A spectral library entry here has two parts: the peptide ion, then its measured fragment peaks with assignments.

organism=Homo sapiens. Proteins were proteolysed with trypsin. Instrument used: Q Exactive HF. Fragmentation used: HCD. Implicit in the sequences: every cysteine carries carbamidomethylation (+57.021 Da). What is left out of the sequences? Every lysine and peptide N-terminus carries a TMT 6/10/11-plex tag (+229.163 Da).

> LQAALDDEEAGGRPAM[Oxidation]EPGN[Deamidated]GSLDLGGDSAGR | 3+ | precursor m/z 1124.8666
1104.5273=9999[y12]  732.3629=8300[y8]
390.2094=8031[y4]  230.1702=7406[cleaved tag]
471.3127=4472[b2]  343.2540=3921[b1]
542.3499=3115[b3]  613.3869=2976[b4]
956.5249=2949[b7]  841.4976=2871[b6]
315.2592=2690[a1]  1103.0339=2688
175.1189=1632[y1]  1373.6274=1590[y15]
726.4708=1383[b5]  138.0549=1368
158.0924=1049[y1-NH3]  1085.5667=968[b8]
1214.6113=958[b9]  1421.7032=954
1219.5548=944[y13]  514.3552=928[a3]
715.3878=913  443.3177=912[a2]
602.3044=910  968.4840=903
778.3990=856[b13++]  619.2787=803[y7]
1249.5441=789  954.4857=781
215.1139=717[y2-NH3]  1086.5161=713[y12-H2O]
204.0867=680  1201.5422=680[y13-H2O]
764.4003=679  828.4715=677
2050.9480=666  1289.1172=652
1235.0518=581  172.1080=571
Conf.: 95%

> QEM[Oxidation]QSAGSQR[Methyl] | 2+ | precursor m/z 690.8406
658.8411=9999[p-CH4SO++]  230.1702=4480[cleaved tag]
1162.5565=3703  189.1345=3496[y1]
358.2281=3222[b1]  487.2710=2425[b2]
616.3155=2254  172.1079=2110[y1-NH3]
1159.5496=2047  459.2759=1854[a2]
830.4109=1821[y8-CH4SO]  330.2332=1771[a1]
1161.5583=1656  615.8226=1637
959.4532=1559[b7-H2O]  1158.5496=1550
698.3668=1361[b4-CH4SO]  785.3987=1307[b5-CH4SO]
619.3154=1200[y6]  913.4568=1127[b7-CH4SO]
208.2062=997  532.2836=994[y5]
856.4363=853[b6-CH4SO]  570.3083=821[b3-CH4SO]
1144.5347=790  730.3471=782[y7-NH3]
1087.5132=775  683.3282=740
216.0978=734[int SAG]  747.3738=723[y7]
580.3048=701  650.3278=698
115.0868=693  587.3344=665
384.1978=630  1000.4886=566[b8-CH4SO]
116.0709=558  972.4943=546
173.1495=543  1142.5236=539
Conf.: 90%